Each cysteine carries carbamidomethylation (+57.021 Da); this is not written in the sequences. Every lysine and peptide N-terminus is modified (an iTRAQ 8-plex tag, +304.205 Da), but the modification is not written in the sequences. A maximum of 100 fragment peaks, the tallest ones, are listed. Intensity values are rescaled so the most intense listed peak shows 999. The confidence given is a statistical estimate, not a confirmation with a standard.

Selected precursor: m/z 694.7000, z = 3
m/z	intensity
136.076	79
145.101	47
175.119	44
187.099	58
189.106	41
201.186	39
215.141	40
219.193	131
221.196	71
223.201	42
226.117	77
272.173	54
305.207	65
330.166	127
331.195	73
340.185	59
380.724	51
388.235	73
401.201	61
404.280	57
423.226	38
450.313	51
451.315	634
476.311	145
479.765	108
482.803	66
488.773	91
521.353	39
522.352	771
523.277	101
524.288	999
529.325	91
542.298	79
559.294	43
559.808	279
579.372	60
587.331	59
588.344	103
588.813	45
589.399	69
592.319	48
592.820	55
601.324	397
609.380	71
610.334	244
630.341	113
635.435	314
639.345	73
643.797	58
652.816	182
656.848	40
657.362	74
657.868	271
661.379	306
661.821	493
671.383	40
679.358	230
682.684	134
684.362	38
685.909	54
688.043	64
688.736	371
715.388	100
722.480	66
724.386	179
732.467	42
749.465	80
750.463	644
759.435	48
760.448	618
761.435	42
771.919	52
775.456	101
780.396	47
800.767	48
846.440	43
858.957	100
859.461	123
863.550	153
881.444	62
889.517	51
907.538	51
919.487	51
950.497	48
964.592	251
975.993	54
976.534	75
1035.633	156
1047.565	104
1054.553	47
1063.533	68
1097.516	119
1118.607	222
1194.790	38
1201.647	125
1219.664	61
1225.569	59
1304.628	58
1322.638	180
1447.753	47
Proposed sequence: VQEVPQSETTPFYPR (almost certain)
Chemical formula: C87[13C]7H144N23[15N]O29; Calculated monoisotopic mass: 2081.0736 Da; Backbone bonds with an ion: 10 of 14; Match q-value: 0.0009; Taxon: Phaeodactylum tricornutum; Order not fixed by the main ion series: Q2-E3, S7-E8, P11-Y13
Fragment matches: Y immonium = 136.076; y1 = 175.119; y2 = 272.173; y5²⁺ = 340.185; b1 = 404.280; y11-H2O²⁺ = 652.816; b3 = 661.379; y11²⁺ = 661.821; y5 = 679.358; b4 = 760.448; y6 = 780.396; y7 = 881.444; y9 = 1097.516; b8 = 1201.647; y10 = 1225.569; y11-H2O = 1304.628; y11 = 1322.638

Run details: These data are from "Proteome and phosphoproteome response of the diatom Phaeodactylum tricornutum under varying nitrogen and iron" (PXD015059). organism=Phaeodactylum tricornutum. Sample conditions: material: cells. Digestion protease: trypsin. Instrument | LTQ Orbitrap Velos.